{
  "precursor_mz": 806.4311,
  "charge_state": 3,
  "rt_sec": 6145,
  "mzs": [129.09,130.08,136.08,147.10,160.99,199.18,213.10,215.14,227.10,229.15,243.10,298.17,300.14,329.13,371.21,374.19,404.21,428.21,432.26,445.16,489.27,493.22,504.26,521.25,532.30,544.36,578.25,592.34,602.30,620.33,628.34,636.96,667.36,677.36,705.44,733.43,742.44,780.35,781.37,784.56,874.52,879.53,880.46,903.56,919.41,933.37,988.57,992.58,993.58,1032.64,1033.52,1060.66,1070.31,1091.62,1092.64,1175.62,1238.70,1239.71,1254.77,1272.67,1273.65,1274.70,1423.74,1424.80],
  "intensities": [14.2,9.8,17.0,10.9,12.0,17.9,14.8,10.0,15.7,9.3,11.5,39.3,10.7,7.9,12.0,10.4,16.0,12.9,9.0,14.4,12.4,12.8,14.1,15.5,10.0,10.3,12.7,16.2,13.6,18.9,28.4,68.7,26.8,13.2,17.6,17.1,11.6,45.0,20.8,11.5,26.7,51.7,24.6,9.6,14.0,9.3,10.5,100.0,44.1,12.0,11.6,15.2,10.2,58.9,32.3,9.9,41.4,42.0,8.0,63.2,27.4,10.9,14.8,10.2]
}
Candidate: LISDYIVVEIPDSVNDLQGTVK (prob. 0.99)
PTMs: none
Formula: C108H177N25O37
Theoretical neutral mass: 2416.2737 Da
Bonds covered: 12 of 21
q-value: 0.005
Protein match: Germinal-center associated nuclear protein (Mcm3ap, Q9WUU9)
Peaks accounted for: 147.10 [y1], 404.21 [y4], 532.30 [y5], 874.52 [y8], 1060.66 [y10], 1175.62 [y11], 1272.67 [y12], 636.96 [y12++], 227.10 [b2], 592.34 [b5], 705.44 [b6], 903.56 [b8], 1032.64 [b9], 129.09 [y1-H2O], 229.15 [y2-NH3], 329.13 [y3-H2O], 742.44 [y7-H2O], 1254.77 [y12-H2O], 199.18 [a2], 136.08 [imm Y], 1273.65 [y12 isotope]

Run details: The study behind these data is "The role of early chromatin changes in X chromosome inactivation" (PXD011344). In terms of species, the sample is from Mus musculus. Nuclear extracts, anti-FLAG M2 magnetic bead IP, on-bead trypsin/LysC digestion, C18 StageTip desalting; nano-LC on 50 cm C18 column, 100 min gradient, Orbitrap Fusion with HCD fragmentation and ion trap MS2; label-free quantification. The sample: strain: TX1072 female embryonic stem cell line or derived clone; material: embryonic stem cell nuclear extract; extract: anti-FLAG immunoprecipitation, on-bead digest. Protease for the digest: trypsin. The mass spectrometer used was Orbitrap Fusion, with HCD as the fragmentation method. Low-resolution MS/MS; allow 0.5 m/z on fragment masses.